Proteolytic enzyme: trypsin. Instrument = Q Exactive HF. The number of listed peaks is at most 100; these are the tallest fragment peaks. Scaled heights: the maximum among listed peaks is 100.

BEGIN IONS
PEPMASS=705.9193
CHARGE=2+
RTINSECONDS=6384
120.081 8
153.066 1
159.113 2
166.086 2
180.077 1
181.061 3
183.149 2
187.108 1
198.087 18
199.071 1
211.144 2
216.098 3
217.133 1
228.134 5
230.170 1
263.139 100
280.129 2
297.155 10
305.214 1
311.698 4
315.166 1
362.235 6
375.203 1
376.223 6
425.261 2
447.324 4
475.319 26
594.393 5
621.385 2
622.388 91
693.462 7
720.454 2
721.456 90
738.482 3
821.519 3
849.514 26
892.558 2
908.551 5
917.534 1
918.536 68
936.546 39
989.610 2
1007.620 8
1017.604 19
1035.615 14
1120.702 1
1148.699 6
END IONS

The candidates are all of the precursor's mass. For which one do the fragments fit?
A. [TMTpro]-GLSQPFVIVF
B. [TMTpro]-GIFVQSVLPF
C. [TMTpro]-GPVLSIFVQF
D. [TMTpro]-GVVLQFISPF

B
Matching b and y ions: 3 for A, 11 for B, 2 for C and 4 for D.

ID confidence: very high
Peaks accounted for: 166.09 is y1 | 263.14 is y2 | 376.22 is y3 | 362.24 is b1 | 475.32 is b2 | 622.39 is b3 | 721.46 is b4 | 849.51 is b5 | 936.55 is b6 | 1035.62 is b7 | 1148.70 is b8 | 918.54 is b6-H2O | 1017.60 is b7-H2O | 447.32 is a2 | 594.39 is a3 | 693.46 is a4 | 821.52 is a5 | 908.55 is a6 | 1007.62 is a7 | 1120.70 is a8 | 159.11 is int. SV-CO | 183.15 is int. LP-CO | 187.11 is int. SV | 198.09 is int. QS-H2O | 211.14 is int. LP | 216.10 is int. QS | 228.13 is int. VQ | 297.16 is int. VQS-H2O | 315.17 is int. VQS | 375.20 is int. FVQ | 120.08 is imm. F | 305.21 is cleaved tag